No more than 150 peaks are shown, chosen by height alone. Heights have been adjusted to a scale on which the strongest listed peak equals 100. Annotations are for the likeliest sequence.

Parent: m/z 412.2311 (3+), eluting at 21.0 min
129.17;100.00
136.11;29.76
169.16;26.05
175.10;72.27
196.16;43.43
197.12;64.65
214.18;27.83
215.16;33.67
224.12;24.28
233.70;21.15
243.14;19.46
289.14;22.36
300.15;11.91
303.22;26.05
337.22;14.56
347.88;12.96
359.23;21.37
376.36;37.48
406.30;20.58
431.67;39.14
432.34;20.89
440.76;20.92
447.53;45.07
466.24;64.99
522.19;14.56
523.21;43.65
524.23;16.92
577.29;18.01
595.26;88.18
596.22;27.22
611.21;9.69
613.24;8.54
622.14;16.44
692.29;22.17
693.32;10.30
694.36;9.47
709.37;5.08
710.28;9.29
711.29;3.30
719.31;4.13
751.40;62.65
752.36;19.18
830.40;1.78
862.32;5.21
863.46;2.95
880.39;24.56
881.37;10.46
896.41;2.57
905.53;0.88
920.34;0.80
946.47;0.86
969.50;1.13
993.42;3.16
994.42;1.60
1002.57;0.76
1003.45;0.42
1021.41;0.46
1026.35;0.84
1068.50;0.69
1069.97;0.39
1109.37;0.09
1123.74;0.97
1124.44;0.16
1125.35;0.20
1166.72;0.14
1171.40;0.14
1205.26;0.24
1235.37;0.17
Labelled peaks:
175.10  y1
303.22  y2
466.24  y3
233.70  y3^2+
595.26  y4
347.88  y5^2+
751.40  y6
376.36  y6^2+
880.39  y7
440.76  y7^2+
993.42  y8
577.29  y4-H2O
862.32  y7-H2O
431.67  y7-H2O^2+
224.12  b2-H2O
337.22  b3-H2O
214.18  a2
406.30  precursor-H2O^3+
136.11  Imm-Y
596.22  y4 isotope
752.36  y6 isotope
863.46  y7-H2O isotope
881.37  y7 isotope
994.42  y8 isotope
Sequences that fit:
* QILEGVEYKR: high
Modified residues: none; Chemical formula: C55H91N15O17; Precursor error: -0.2 ppm; Share of listed intensity explained: 53%; Cleavages seen: 8 of 9; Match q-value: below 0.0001; Observed mass: 1233.671 Da; Order not fixed by the main ion series: Q1-I2

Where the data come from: The proteins had been digested by trypsin. The measurements used Orbitrap Fusion as the mass spectrometer and HCD for fragmentation. Fragment m/z values are accurate only to about 0.5.